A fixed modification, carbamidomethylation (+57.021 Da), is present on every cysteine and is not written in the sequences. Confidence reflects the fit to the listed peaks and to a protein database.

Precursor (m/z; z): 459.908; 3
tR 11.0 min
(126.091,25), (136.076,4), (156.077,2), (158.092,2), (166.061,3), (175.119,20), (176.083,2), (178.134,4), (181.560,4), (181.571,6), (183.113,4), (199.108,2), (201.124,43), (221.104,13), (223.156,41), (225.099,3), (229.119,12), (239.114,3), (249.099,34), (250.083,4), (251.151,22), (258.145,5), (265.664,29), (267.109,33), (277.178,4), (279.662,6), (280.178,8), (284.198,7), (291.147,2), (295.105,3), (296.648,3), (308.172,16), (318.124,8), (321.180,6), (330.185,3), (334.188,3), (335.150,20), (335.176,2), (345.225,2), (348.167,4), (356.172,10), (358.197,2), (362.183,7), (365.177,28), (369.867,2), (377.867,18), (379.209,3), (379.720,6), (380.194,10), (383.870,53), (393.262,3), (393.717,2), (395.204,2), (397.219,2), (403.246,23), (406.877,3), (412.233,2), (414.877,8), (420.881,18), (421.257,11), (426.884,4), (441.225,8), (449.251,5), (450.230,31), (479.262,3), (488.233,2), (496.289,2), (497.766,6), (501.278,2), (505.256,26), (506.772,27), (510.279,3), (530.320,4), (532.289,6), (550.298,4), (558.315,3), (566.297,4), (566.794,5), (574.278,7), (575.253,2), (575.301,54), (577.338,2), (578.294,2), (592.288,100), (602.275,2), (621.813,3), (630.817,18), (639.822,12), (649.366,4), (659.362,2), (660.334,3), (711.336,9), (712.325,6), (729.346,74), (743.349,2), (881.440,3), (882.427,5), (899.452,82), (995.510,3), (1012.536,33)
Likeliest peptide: VEHIK(ac)HSK(ac)CR (confidence 0.90)
Modified residues: acetylation on K5 and acetylation on K8
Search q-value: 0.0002
Observed mass: 1376.702 Da
Residues whose order the peaks leave open: none
Ion assignments: {"Imm-K(ac)-NH3": 126.091, "y1-NH3": 158.092, "y1": 175.119, "a2": 201.124, "internal-HI-CO": 223.156, "internal-HS": 225.099, "b2": 229.119, "internal-EH-CO": 239.114, "internal-EH-H2O": 249.099, "internal-HI": 251.151, "internal-SK(ac)": 258.145, "internal-EH": 267.109, "internal-K(ac)H-CO": 280.178, "internal-IK(ac)": 284.198, "y4++": 296.648, "internal-K(ac)H": 308.172, "y2-NH3": 318.124, "y2": 335.150, "b3-H2O": 348.167, "y5-H2O++": 356.172, "internal-EHI-H2O": 362.183, "y5++": 365.177, "internal-EHI": 380.194, "y8+++": 383.870, "b6++": 393.717, "internal-K(ac)HS": 395.204, "internal-HIK(ac)": 421.257, "y9+++": 426.884, "y6-H2O++": 441.225, "y6++": 450.230, "b4": 479.262, "y3-NH3": 488.233, "y7-H2O++": 497.766, "y3": 505.256, "y7++": 506.772, "internal-EHIK(ac)": 550.298, "internal-HIK(ac)H": 558.315, "y8-H2O++": 566.297, "y8-NH3++": 566.794, "y4-H2O": 574.278, "y8++": 575.301, "y4": 592.288, "y9-H2O++": 630.817, "y9++": 639.822, "b5": 649.366, "y5-H2O": 711.336, "y5-NH3": 712.325, "y5": 729.346, "y6-H2O": 881.440, "y6-NH3": 882.427, "y6": 899.452, "y7-NH3": 995.510, "y7": 1012.536}

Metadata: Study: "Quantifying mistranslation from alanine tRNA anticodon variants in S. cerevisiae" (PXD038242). The biological source of the sample is Saccharomyces cerevisiae. Experimental condition: material: cells; medium: medium lacking leucine and uracil. Proteolysis: trypsin. Fragmentation was carried out by HCD, with Orbitrap Eclipse as the instrument.